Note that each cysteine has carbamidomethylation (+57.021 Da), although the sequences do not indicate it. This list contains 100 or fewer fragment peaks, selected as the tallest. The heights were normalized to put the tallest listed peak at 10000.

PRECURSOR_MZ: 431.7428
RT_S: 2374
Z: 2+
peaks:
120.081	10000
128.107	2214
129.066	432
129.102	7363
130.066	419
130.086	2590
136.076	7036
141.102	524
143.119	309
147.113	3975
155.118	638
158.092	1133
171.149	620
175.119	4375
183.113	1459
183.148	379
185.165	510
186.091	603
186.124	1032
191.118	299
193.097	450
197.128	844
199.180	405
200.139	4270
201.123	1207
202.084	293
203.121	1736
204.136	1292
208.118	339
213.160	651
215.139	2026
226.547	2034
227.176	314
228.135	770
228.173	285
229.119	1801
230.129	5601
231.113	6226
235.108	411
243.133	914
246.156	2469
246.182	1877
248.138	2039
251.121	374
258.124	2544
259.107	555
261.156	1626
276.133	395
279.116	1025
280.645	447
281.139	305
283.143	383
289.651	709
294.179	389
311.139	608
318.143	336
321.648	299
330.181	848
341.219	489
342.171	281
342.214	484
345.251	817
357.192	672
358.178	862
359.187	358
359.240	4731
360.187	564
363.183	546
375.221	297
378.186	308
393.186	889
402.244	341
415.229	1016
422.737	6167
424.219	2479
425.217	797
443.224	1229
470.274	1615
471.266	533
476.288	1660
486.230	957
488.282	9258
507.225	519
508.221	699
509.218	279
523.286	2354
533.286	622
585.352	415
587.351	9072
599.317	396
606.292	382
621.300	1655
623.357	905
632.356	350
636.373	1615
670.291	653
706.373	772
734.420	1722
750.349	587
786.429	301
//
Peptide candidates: {"QFVEIAR": "secure"}
Calculated mass: 861.4709 Da | Precursor mass error: +0.2 ppm | Measured neutral mass: 861.471 Da | Residues the ladder does not order: none
Fragment annotation: 175.119 is y1 +R, 246.156 is y2 +A, 359.240 is y3 +I, 488.282 is y4 +E, 587.351 is y5 +V, 294.179 is y5++, 734.420 is y6 +F, 276.133 is b2 +QF, 158.092 is y1-NH3, 342.214 is y3-NH3, 470.274 is y4-H2O, 258.124 is b2-H2O, 259.107 is b2-NH3, 357.192 is b3-H2O, 358.178 is b3-NH3, 486.230 is b4-H2O, 599.317 is b5-H2O, 248.138 is a2, 422.737 is parent-H2O++, 120.081 is imm. F
Probable second peptide in the scan: GKSSM[+15.9949]YFMVVK, 3+, precursor 431.55. Ions: 147.113 is y1, 186.124 is b2, 246.182 is y2, 345.251 is y3, 360.187 is b4, 476.288 is y4, 507.225 is b5, 623.357 is y5

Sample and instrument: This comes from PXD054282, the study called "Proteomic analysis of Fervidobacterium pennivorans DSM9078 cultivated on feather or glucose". Sample source (organism): Fervidobacterium pennivorans DSM 9078. Conditions of this sample: strain: DSM 9078; genome: CP003260. Cleavage enzyme: trypsin. The instrument used was Orbitrap Exploris 480.